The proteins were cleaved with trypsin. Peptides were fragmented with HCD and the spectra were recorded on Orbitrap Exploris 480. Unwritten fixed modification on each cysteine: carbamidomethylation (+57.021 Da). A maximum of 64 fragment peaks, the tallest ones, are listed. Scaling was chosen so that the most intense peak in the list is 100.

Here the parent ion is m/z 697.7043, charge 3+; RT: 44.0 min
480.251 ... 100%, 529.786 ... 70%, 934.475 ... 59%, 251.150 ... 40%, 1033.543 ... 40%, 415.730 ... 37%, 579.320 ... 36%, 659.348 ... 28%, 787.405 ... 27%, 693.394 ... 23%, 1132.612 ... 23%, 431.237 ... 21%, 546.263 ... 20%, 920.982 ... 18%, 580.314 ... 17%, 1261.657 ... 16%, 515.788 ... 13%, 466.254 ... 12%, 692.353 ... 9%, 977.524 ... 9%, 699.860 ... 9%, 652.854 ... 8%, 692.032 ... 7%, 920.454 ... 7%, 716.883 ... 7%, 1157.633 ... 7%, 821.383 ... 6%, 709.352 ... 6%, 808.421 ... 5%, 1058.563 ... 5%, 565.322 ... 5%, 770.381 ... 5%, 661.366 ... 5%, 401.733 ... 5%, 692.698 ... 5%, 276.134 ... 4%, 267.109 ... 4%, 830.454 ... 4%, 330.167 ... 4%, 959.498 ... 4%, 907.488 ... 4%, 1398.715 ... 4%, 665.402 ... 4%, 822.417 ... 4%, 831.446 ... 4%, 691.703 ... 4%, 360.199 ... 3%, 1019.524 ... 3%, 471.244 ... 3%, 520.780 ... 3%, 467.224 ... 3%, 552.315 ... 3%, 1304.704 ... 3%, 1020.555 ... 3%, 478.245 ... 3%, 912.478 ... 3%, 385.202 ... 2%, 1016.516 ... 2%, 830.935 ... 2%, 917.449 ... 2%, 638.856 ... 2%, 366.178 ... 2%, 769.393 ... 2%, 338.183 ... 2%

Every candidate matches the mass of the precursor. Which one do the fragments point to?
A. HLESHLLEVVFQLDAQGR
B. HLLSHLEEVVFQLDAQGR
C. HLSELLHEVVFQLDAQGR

Answer: C
b and y ions that find a matching peak: 25 for A, 24 for B and 30 for C.

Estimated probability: 99%
Identified fragments:
ion	m/z
b2	251.150
internal-HE	267.109
internal-FQ	276.134
internal-LSE	330.167
b3	338.183
y3	360.199
internal-HEV	366.178
y7-18^2+	385.202
b7^2+	415.730
y4	431.237
b4	467.224
b8-18^2+	471.244
b8^2+	480.251
b9-18^2+	520.780
b9^2+	529.786
y5	546.263
a5	552.315
b10^2+	579.320
b5	580.314
b11^2+	652.854
y6	659.348
a6	665.402
precursor-18^3+	691.703
precursor-17^3+	692.032
b6	693.394
y12^2+	699.860
b12^2+	716.883
y7-18	769.393
y7-17	770.381
y7	787.405
b7	830.454
b14^2+	830.935
y8-17	917.449
y16^2+	920.982
y8	934.475
b8	959.498
y17^2+	977.524
y9-17	1016.516
y9	1033.543
b9	1058.563
y10	1132.612
b10	1157.633
y11	1261.657
b11	1304.704
y12	1398.715